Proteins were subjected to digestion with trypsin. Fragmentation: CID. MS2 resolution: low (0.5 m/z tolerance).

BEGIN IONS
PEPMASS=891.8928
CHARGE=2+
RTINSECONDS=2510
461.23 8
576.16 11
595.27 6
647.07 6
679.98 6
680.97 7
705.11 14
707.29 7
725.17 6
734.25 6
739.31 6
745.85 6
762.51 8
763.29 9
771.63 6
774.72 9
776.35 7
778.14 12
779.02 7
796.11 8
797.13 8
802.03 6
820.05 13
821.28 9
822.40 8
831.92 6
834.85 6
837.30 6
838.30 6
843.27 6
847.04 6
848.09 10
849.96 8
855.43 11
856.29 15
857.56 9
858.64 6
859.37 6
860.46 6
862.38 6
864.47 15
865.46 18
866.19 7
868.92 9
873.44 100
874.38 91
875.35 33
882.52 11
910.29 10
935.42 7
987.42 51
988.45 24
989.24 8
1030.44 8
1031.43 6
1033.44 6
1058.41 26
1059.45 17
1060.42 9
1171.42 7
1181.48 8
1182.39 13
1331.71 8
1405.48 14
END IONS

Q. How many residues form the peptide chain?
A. The peptide has 17 residues.

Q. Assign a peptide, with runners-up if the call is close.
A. FSGC[Carbamidomethyl]C[Carbamidomethyl]LANPAEDGSGIK
Probability correct: 99%
Alternatives: none in contention

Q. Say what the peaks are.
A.
461.23  y(5)
576.16  y(6) +D
776.35  y(8) +AE
873.44  y(9) +P
987.42  y(10) +N
1058.41  y(11) +A
1331.71  y(13) +C[Carbamidomethyl]L
774.72  y(15)++ +GC[Carbamidomethyl]
725.17  b(6)
796.11  b(7) +A
910.29  b(8) +N
855.43  y(9)-H2O
856.29  y(9)-NH3
707.29  b(6)-H2O
778.14  b(7)-H2O
779.02  b(7)-H2O isotope
988.45  y(10) isotope
1059.45  y(11) isotope

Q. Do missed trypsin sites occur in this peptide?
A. Count: 0.